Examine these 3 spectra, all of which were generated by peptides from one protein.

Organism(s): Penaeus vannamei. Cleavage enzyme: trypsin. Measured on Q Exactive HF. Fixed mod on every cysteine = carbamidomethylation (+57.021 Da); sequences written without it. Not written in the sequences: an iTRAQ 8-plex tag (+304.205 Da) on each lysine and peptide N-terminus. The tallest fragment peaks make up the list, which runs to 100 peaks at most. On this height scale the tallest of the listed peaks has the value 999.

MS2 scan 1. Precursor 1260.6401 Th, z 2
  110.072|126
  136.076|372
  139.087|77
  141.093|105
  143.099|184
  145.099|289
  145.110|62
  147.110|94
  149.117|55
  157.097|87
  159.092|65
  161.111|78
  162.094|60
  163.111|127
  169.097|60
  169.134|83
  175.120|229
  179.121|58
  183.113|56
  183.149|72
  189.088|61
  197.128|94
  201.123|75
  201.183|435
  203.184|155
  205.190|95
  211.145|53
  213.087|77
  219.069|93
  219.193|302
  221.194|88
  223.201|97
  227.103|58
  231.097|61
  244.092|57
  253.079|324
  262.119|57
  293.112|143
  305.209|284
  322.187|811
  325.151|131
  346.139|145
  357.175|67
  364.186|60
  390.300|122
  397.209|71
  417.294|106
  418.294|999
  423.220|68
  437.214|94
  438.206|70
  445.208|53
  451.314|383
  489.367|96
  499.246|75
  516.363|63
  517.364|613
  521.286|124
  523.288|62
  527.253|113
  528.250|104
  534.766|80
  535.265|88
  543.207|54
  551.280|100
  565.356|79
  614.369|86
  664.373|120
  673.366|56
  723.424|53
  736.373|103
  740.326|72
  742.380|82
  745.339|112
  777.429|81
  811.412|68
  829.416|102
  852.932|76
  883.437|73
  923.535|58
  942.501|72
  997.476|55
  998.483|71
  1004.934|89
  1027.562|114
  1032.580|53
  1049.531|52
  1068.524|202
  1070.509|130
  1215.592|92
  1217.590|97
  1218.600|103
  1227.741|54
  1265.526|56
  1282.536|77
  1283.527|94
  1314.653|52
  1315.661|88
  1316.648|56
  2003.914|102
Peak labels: {"y1 +K": 451.31, "y3 +CM": 742.38, "y4 +S": 829.42, "y5 +L": 942.50, "y7 +EF": 1218.60, "y13": 2003.91, "b1 +I": 418.29, "b2 +V": 517.36, "y4-H2O": 811.41, "a1": 390.30, "a2": 489.37, "imm W": 159.09, "cleaved tag": 305.21}
Sequence: IVPEEEWDEFLSCMK
Posterior probability: 0.99

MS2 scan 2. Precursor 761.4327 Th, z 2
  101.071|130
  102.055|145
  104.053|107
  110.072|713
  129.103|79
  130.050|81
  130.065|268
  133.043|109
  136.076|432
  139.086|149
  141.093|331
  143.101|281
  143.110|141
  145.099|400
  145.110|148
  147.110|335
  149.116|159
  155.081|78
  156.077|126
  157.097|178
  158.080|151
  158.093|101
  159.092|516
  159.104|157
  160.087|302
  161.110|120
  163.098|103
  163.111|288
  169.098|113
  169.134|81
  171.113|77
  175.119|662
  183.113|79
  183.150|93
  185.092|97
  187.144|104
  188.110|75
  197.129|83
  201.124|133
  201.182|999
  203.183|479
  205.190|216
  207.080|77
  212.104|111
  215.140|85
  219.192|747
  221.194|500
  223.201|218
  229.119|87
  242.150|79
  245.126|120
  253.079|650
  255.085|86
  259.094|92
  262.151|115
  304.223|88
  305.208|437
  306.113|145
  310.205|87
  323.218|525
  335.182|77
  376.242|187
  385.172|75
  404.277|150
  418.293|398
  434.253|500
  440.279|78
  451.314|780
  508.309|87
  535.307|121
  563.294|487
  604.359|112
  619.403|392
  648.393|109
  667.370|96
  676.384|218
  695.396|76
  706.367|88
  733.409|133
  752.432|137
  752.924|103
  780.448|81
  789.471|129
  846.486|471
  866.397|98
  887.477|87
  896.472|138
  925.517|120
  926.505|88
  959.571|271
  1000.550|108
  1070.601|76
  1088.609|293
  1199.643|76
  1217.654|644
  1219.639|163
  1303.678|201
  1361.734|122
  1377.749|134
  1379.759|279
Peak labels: {"y1 +R": 175.12, "y2 +S": 262.15, "y7": 789.47, "y8 +G": 846.49, "y9 +I": 959.57, "y10 +E": 1088.61, "b1 +E": 434.25, "b2 +E": 563.29, "b3 +I": 676.38, "b4 +G": 733.41, "b6 +PG": 887.48, "b7 +L": 1000.55, "y1-NH3": 158.09, "y2-NH3": 245.13, "y10-H2O": 1070.60, "a2": 535.31, "a3": 648.39, "precursor-H2O++": 752.43, "precursor-NH3++": 752.92, "imm E": 102.06}
Sequence: EEIGPGLFLSR
Posterior probability: 0.99

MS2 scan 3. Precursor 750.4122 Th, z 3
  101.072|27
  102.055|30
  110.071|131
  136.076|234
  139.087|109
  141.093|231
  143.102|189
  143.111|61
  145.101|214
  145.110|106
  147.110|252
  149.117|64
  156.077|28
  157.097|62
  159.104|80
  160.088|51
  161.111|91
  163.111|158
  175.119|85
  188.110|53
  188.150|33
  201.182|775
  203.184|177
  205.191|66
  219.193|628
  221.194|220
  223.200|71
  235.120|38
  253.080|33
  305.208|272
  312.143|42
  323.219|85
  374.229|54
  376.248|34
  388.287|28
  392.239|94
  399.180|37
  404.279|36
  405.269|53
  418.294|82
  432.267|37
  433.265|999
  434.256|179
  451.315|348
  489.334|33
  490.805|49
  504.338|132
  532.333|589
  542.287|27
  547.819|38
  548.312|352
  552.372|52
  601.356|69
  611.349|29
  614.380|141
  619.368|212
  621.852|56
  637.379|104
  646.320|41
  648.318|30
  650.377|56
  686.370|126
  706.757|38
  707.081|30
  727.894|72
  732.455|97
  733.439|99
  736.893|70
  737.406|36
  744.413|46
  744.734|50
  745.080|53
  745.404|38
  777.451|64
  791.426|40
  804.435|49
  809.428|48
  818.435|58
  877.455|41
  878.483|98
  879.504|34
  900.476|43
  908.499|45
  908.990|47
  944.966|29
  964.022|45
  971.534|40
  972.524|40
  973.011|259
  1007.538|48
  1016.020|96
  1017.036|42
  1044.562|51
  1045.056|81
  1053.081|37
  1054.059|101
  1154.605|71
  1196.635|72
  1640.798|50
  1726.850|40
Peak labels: {"y1 +K": 451.32, "y2 +Y": 614.38, "y3 +Y": 777.45, "y4 +T": 878.48, "y5 +E": 1007.54, "y6 +F": 1154.61, "y9++ +NKD": 908.50, "b1 +E": 434.26, "b3++ +NK": 490.81, "b4++ +D": 548.31, "b5++ +F": 621.85, "b6++ +E": 686.37, "b7++ +T": 736.89, "b8++ +Y": 818.44, "b7-H2O++": 727.89, "b8-H2O++": 809.43, "precursor-H2O+++": 744.41, "precursor-NH3+++": 744.73, "imm E": 102.06, "imm Y": 136.08}
Sequence: ENKDFETYYK
Posterior probability: 0.99

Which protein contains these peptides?
tRNA (cytosine(34)-C(5))-methyltransferase (C7M84_023364, A0A3R7PE78).

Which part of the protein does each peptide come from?
ENKDFETYYK (63-72), IVPEEEWDEFLSCMK (76-90), EEIGPGLFLSR (529-539).

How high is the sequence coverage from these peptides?
36 of 758 residues (5%).